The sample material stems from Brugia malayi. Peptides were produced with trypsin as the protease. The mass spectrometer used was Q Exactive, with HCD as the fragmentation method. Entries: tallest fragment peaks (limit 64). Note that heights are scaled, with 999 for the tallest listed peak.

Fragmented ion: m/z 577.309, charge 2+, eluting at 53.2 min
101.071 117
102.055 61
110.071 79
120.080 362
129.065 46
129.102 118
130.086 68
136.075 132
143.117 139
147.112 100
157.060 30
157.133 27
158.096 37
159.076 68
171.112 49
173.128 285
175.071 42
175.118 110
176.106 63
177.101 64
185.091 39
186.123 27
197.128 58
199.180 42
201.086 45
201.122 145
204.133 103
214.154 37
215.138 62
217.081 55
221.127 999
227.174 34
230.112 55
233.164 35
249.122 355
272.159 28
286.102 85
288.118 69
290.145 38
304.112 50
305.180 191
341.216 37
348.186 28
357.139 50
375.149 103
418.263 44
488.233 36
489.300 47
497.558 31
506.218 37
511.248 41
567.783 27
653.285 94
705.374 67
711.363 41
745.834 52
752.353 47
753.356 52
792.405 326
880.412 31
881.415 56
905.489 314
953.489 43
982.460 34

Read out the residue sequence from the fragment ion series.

With m/z 577.309 and charge 2+, the precursor has a neutral mass of 1152.603 Da.

y ladder from the C-terminus, baseline water + proton = 19.018:
y1 147.112: +128.094 = K
y2 204.133: +57.021 = G
y3 305.180: +101.047 = T
y4 418.263: +113.083 = L/I
y5 489.300: +71.037 = A
y7 705.374: +216.074 = perhaps D + T, or E + S (order unknown)
y8 792.405: +87.031 = S
y9 905.489: +113.084 = L/I
From the final y ion to the whole peptide (MH+): 248.12 = perhaps F + T (order unknown)

Putting the steps together: [248.12 Da]LS[216.074 Da]ALTGK. This is not a full sequence. I and L are not distinguished.

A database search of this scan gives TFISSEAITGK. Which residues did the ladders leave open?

TF accounts for the 248.12 gap (calc. 248.116).
SE accounts for the 216.074 gap (calc. 216.075).
Calculated mass 1152.603 Da; observed 1152.603 Da.

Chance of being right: 0.99
Explained peaks: 102.055 (imm E), 120.080 (imm F), 129.102 (y1-H2O), 130.086 (y1-NH3), 147.112 (y1), 157.060 (internal SS-H2O), 159.076 (internal TG), 173.128 (internal IS-CO), 175.071 (internal SS), 186.123 (y2-H2O), 197.128 (internal IT-H2O), 201.086 (internal EA), 201.122 (internal IS), 204.133 (y2), 215.138 (internal IT), 217.081 (internal SE), 221.127 (a2), 249.122 (b2), 272.159 (internal ITG), 286.102 (internal SSE-H2O), 288.118 (internal SEA), 304.112 (internal SSE), 305.180 (y3), 375.149 (internal SSEA), 418.263 (y4), 489.300 (y5), 705.374 (y7), 792.405 (y8), 905.489 (y9)